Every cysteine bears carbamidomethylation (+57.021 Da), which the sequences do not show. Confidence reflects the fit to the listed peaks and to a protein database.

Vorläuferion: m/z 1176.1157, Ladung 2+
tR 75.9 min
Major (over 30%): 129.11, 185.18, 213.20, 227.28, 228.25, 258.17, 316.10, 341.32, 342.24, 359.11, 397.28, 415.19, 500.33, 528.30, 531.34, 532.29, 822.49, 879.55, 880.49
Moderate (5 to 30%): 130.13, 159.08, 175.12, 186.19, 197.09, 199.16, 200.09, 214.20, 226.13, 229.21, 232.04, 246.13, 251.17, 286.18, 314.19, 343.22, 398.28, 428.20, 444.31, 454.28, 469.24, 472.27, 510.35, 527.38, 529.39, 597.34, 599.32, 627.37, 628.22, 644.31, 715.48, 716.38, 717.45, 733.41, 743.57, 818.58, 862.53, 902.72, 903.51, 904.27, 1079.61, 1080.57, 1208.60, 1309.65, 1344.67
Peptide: LVEWVGTEQTESLGPQSIHLK
Confidence: 0.99
Not ruled out: none
Precursor mass error: -0.0 ppm | Matched intensity: 43% | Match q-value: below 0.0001 | Taxon: Mycolicibacterium smegmatis | Residues the ladder does not order: L1-V2, G6-Q9, S12-L13, P15-Q16, H19-K21
Matched peaks:
342.24: b3
213.20: b2
879.55: y8
528.30: b4
397.28: y3
185.18: a2
500.33: a4
129.11: y1-H2O
880.49: y8 iso1
822.49: y7
159.08: W immonium
597.34: y5
1079.61: y10
529.39: b4 iso1
510.35: y4
314.19: a3
599.32: a5
627.37: b5
1309.65: y12
862.53: y8-NH3
1208.60: y11

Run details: Taxonomy: Mycolicibacterium smegmatis. For digestion, trypsin was used. Instrument = Orbitrap Fusion. Fragments were measured at unit resolution, so match them within 0.5 m/z.